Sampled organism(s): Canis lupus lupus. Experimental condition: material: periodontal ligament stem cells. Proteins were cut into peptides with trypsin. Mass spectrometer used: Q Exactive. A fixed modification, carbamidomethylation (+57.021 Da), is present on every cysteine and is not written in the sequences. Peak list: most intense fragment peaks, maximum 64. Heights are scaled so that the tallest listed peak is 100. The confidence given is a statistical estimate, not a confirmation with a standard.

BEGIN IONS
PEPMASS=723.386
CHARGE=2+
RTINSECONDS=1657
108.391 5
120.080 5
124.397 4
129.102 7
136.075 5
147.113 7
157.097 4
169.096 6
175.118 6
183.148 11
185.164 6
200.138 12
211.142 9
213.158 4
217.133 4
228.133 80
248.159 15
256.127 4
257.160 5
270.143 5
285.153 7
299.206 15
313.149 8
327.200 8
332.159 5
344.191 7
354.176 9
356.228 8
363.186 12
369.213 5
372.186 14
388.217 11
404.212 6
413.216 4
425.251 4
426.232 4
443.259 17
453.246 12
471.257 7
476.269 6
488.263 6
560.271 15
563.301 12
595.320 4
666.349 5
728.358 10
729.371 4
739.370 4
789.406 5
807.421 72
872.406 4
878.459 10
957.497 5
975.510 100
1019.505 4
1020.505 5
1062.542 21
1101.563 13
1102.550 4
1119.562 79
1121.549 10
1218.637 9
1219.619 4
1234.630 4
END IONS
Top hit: GGLVGSPAPFSIDTK
Estimated probability: 99%
Monoisotopic mass: 1444.7562 Da; Bond coverage: 11 of 14; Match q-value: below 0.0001; Taxon: Canis lupus; Residues the ladder does not order: G1-L3, P9-F10
Peak labels: 147.113 is y(1), 248.159 is y(2), 363.186 is y(3), 476.269 is y(4), 563.301 is y(5), 807.421 is y(7), 404.212 is y(7) 2+, 878.459 is y(8), 975.510 is y(9), 488.263 is y(9) 2+, 1062.542 is y(10), 1119.562 is y(11), 1218.637 is y(12), 228.133 is b(3), 327.200 is b(4), 471.257 is b(6), 129.102 is y(1)-H2O, 789.406 is y(7)-H2O, 957.497 is y(9)-H2O, 453.246 is b(6)-H2O, 200.138 is a(3), 299.206 is a(4), 443.259 is a(6), 157.097 is int. VG, 169.096 is int. PA, 185.164 is int. LV-CO, 213.158 is int. LV, 256.127 is int. SPA, 313.149 is int. GSPA, 332.159 is int. PFS, 413.216 is int. PAPF, 560.271 is int. PFSID, 120.080 is immonium F